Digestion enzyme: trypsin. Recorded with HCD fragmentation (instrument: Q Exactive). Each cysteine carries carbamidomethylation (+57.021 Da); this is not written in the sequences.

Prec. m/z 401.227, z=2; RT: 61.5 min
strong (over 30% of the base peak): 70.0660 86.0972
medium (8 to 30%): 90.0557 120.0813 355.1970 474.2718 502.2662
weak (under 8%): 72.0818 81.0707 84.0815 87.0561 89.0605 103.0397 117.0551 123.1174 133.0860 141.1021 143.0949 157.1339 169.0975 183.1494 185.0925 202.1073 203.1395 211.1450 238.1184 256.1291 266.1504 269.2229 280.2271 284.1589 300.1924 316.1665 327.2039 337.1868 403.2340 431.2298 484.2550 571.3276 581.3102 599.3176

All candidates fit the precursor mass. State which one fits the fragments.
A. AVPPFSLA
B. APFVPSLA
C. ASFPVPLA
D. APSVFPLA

Answer: D (APSVFPLA). Match counts for b and y ions: 3 for A, 5 for B, 5 for C and 8 for D.

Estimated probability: 99%
Ions assigned: 90.0557 (y1), 203.1395 (y2), 300.1924 (y3), 169.0975 (b2), 256.1291 (b3), 355.1970 (b4), 502.2662 (b5), 599.3176 (b6), 238.1184 (b3-H2O), 337.1868 (b4-H2O), 484.2550 (b5-H2O), 581.3102 (b6-H2O), 141.1021 (a2), 327.2039 (a4), 474.2718 (a5), 571.3276 (a6), 183.1494 (internal PL-CO), 185.0925 (internal PS), 211.1450 (internal PL), 266.1504 (internal PSV-H2O), 284.1589 (internal PSV), 431.2298 (internal PSVF), 70.0660 (immonium P), 72.0818 (immonium V), 86.0972 (immonium L/I), 120.0813 (immonium F)